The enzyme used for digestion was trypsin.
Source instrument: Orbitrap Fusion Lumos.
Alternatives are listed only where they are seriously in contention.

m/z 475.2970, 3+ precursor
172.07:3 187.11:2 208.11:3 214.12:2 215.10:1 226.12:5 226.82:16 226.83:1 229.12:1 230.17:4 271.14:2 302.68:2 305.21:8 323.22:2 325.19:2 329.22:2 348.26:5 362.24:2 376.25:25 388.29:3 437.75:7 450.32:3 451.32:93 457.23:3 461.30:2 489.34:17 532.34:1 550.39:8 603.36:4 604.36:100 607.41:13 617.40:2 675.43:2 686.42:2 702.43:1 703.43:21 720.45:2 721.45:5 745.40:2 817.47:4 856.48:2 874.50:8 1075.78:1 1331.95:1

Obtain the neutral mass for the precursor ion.
The calculation (m/z − 1.00728) × 3 returns 1422.869 Da.

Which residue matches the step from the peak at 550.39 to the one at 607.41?
The gap equals 57.02 and corresponds to glycine (G), which has a residue mass of 57.02.

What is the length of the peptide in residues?
8 amino acid residues.

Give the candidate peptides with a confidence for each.
(+304.21)-AIDVNGVK(+304.21)
Assignment confidence: almost certain, 99%
Other possibilities: none

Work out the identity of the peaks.
  451.32 y1
  550.39 y2
  607.41 y3
  721.45 y4
  376.25 b1
  489.34 b2
  604.36 b3
  703.43 b4
  817.47 b5
  874.50 b6
  856.48 b6-H2O
  348.26 a1
  675.43 a4
  172.07 NG internal
  187.11 DV-CO internal
  214.12 VN internal
  215.10 DV internal
  229.12 ID internal
  271.14 VNG internal
  305.21 whole tag

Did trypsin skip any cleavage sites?
None present.

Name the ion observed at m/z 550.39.
The signal at m/z 550.39 corresponds to y2, namely the last 2 residues (VK), charge 1+.